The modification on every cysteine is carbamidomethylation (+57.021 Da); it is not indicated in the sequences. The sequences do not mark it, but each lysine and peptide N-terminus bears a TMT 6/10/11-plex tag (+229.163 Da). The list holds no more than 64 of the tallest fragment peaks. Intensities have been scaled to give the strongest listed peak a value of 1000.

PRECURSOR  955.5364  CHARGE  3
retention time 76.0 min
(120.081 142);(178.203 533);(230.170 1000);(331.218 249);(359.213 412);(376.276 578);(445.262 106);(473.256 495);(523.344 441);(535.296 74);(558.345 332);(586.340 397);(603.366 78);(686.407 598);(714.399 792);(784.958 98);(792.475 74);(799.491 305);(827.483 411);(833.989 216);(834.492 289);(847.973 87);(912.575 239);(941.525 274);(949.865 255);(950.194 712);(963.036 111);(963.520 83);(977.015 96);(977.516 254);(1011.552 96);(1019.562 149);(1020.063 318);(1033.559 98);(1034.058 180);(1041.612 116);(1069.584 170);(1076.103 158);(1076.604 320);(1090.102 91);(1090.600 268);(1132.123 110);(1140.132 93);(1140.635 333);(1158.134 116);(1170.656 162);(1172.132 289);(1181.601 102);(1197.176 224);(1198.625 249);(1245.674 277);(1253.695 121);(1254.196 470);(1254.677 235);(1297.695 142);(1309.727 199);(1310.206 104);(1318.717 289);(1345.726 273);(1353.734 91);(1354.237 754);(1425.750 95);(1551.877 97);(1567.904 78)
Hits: {"ENLQLNQEVGAIREELLYFK": "very strong"}
Theoretical neutral mass: 2863.5849 Da
Bond coverage: 17 of 19
Protein: N-acetyltaurine hydrolase (Pter, Q60866)
Location: 69-88
Species: Mus musculus
Order taken from the database: G10-A11, I12-R13
Peak assignments:
y1: 376.276
y2: 523.344
y3: 686.407
y4: 799.491
y5: 912.575
y6: 1041.612
y7: 1170.656
y11: 1567.904
y12^2+: 833.989
y15^2+: 1019.562
y16^2+: 1076.103
y17^2+: 1140.132
y19^2+: 1253.695
b1: 359.213
b2: 473.256
b3: 586.340
b4: 714.399
b5: 827.483
b6: 941.525
b7: 1069.584
b8: 1198.625
b9: 1297.695
b11: 1425.750
b13^2+: 847.973
b15^2+: 977.015
b16^2+: 1033.559
b17^2+: 1090.102
y8-17: 1309.727
b8-17: 1181.601
a1: 331.218
a2: 445.262
a3: 558.345
p-17^3+: 949.865
F immonium: 120.081
whole tag: 230.170
y12^2+ isotope: 834.492
p-17^3+ isotope: 950.194
y15^2+ isotope: 1020.063
b16^2+ isotope: 1034.058
y16^2+ isotope: 1076.604

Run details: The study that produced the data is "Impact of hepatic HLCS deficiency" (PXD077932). The sample under study is from Mus musculus. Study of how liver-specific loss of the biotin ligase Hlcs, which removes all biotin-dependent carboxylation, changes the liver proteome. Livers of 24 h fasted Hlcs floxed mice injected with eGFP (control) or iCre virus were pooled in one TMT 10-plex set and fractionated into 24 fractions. The sample: run type: fraction series; material: liver; genotype: Hlcs floxed; time: 24 h fasted; tmt mix: eGFP-injected control and iCre-injected Hlcs liver knockout; fraction: 5. Proteolytic enzyme: trypsin. Instrument: Orbitrap Fusion Lumos, HCD.